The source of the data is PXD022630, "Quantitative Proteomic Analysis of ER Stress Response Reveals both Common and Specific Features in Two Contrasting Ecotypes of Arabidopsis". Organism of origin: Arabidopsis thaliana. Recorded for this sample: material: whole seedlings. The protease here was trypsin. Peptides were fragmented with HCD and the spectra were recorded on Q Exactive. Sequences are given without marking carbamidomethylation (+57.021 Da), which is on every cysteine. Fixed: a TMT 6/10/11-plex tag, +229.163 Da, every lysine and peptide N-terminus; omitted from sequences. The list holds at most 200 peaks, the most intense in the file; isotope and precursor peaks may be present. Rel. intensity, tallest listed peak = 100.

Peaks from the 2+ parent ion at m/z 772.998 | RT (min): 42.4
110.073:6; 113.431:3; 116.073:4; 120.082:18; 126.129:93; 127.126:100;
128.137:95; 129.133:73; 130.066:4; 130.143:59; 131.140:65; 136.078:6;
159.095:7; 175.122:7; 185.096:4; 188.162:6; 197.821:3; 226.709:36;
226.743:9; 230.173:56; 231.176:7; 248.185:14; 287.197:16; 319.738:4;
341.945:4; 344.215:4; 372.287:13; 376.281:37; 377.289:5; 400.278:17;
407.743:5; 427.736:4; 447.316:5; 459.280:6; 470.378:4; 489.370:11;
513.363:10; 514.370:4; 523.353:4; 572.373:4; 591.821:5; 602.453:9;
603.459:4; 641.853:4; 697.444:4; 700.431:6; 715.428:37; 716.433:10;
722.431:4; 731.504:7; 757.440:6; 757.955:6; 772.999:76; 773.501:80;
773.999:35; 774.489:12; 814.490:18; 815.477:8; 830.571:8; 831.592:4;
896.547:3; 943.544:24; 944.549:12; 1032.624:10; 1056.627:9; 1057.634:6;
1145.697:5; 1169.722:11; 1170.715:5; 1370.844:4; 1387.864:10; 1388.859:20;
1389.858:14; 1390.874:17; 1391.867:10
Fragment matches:
126.13 → reporter
127.13 → reporter
128.14 → reporter
129.13 → reporter
130.14 → reporter
131.14 → reporter
230.17 → intact tag
231.18 → intact tag isotope
287.20 → b1
372.29 → a2
376.28 → y1
377.29 → y1 isotope
400.28 → b2
489.37 → y2
513.36 → b3
514.37 → b3 isotope
602.45 → y3
603.46 → y3 isotope
697.44 → b5-H2O
715.43 → b5
716.43 → b5 isotope
731.50 → y4
773.00 → parent^2+
773.50 → parent^2+ isotope
774.00 → parent^2+ 2nd isotope
774.49 → parent^2+ 3rd isotope
814.49 → b6
830.57 → y5
943.54 → b7
944.55 → b7 isotope
1032.62 → y7
1056.63 → b8
1057.63 → b8 isotope
1145.70 → y8
1169.72 → b9
1170.72 → b9 isotope
Proposed sequence: GILSDVELLK
Match confidence: 99%
Molecular formula: C65[13C]8H127N13[15N]2O20
Cleavages seen: 8 of 9
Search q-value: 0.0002